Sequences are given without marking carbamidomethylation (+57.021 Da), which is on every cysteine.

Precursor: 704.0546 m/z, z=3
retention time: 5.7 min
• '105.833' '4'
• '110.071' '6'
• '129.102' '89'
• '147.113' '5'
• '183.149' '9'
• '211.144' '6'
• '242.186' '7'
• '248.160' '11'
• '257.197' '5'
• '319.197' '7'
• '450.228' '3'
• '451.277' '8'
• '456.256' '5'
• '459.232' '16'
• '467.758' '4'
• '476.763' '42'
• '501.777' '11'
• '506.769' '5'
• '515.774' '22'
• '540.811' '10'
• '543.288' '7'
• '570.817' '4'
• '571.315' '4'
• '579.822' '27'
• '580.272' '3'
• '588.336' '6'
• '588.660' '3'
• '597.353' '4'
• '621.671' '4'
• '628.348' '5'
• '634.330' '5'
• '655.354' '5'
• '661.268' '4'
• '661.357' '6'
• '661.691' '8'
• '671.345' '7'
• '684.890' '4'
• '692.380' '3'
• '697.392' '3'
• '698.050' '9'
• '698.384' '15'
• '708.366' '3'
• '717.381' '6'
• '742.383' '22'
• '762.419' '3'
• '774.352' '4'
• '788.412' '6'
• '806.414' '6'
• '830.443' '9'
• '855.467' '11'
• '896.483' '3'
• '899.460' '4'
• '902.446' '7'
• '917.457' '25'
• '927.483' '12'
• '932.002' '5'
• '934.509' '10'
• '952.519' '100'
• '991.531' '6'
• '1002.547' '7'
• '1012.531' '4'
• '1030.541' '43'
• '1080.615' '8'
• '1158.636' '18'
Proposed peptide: KKGHHEAEIKPLAQSHATK
Certainty: 70%
Other candidates: KKGHHEAELKPLAQSHATK (25%)
The I/L forms fit the peaks equally well.
Ions assigned for the leading candidate:
147.113,y(1)
248.160,y(2)
319.197,y(3)
456.256,y(4)
543.288,y(5)
671.345,y(6)
742.383,y(7)
855.467,y(8)
952.519,y(9)
476.763,y(9)++
1080.615,y(10)
540.811,y(10)++
597.353,y(11)++
697.392,y(13)++
830.443,y(15)++
927.483,y(17)++
991.531,y(18)++
661.357,y(18)+++
257.197,b(2)
129.102,b(2)++
451.277,b(4)
588.336,b(5)
717.381,b(6)
788.412,b(7)
917.457,b(8)
459.232,b(8)++
1030.541,b(9)
515.774,b(9)++
1158.636,b(10)
579.822,b(10)++
628.348,b(11)++
684.890,b(12)++
896.483,b(16)++
932.002,b(17)++
934.509,y(9)-H2O
467.758,y(9)-H2O++
571.315,b(5)-NH3
450.228,b(8)-H2O++
1012.531,b(9)-H2O
506.769,b(9)-H2O++
570.817,b(10)-H2O++
1002.547,a(9)
698.050,prec-H2O+++
698.384,prec-NH3+++
183.149,internal-PL-CO
211.144,internal-PL
242.186,internal-IK
634.330,internal-PLAQSH
110.071,immonium H
661.691,y(18)+++ 13C

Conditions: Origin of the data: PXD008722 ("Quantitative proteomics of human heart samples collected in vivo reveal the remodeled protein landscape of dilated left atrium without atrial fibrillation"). The sample under study is from Homo sapiens. Recorded for this sample: material: right atrium biopsy; clinical group: mitral valve regurgitation; fraction: 7. The protease here was trypsin. Acquisition details: instrument Q Exactive, fragmentation HCD.